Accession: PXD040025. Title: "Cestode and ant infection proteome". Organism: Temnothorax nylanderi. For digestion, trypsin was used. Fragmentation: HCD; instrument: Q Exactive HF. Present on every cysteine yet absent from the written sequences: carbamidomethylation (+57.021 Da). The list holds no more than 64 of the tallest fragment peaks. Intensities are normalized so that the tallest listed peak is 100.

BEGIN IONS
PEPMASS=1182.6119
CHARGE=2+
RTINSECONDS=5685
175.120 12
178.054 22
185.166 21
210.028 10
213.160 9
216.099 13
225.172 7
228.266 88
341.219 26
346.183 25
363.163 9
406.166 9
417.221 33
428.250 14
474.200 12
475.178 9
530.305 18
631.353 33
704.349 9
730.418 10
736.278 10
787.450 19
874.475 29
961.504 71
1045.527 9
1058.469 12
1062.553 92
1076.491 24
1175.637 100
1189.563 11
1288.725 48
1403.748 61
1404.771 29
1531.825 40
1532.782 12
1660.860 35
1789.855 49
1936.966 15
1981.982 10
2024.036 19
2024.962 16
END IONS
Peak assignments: 175.12: y1+, 346.18: y3+, 417.22: y4+, 530.31: y5+, 631.35: y6+, 730.42: y7+, 787.45: y8+, 874.48: y9+, 961.50: y10+, 1062.55: y11+, 1175.64: y12+, 1288.73: y13+, 1403.75: y14+, 1531.83: y15+, 1660.86: y16+, 1936.97: y18+, 213.16: b2+, 341.22: b3+, 428.25: b4+, 1076.49: b9+, 1189.56: b10+, 1045.53: y11-NH3+, 1058.47: b9-H2O+, 185.17: a2+, 216.10: internal-QS
Putative peptide: LVQSFEEQDILTSSGVTLAGNR
Est. probability: 0.99
Other possibilities: -
Mods: none | Elemental formula: C101H166N28O37 | Calculated mass: 2363.1969 Da | Mass error: +5.2 ppm | Bond coverage: 18 of 21 | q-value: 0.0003